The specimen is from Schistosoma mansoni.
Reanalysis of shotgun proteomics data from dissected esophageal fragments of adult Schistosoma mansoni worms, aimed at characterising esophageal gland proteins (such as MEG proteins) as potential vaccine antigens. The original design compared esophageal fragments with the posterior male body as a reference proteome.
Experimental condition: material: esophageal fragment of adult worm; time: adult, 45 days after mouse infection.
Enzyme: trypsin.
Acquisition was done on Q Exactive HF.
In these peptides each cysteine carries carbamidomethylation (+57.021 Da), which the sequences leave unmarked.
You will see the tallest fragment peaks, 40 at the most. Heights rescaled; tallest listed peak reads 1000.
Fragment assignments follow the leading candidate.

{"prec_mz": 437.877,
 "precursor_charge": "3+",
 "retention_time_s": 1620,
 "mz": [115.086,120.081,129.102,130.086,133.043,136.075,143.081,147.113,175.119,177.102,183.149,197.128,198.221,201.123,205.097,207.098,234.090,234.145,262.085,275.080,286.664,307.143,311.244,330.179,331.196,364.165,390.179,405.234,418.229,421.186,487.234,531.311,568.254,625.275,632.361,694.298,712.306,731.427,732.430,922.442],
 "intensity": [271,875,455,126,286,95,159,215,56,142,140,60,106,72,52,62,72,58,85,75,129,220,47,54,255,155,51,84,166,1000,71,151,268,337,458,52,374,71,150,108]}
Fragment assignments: y1 = 147.113, y2 = 307.143, y3 = 364.165, y4 = 421.186, y5 = 568.254, y6 = 625.275, y7 = 712.306, y9 = 922.442, b2 = 262.085, b3 = 390.179, b4 = 487.234, y1-H2O = 129.102, y1-NH3 = 130.086, y7-H2O = 694.298, a1 = 133.043, a2 = 234.090, internal GF-CO = 177.102, internal IS = 201.123, internal GF = 205.097, internal GGC = 275.080, imm F = 120.081
Candidates:
* CTKPISGFGGCK - confident
PTMs: only the fixed ones
Elemental formula: C55H90N16O17S2
Cleavages seen: 10 of 11
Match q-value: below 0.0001
Protein: Putative four and A half lim domains (A0A3Q0KNU4)
Taxon: Schistosoma mansoni
Apparently also in the isolation window: AAVTLSPSK, charge 2, m/z 437.26; its peaks: b2 = 143.081, y2 = 234.145, y3 = 331.196, y4 = 418.229, y5 = 531.311, y6 = 632.361, y7 = 731.427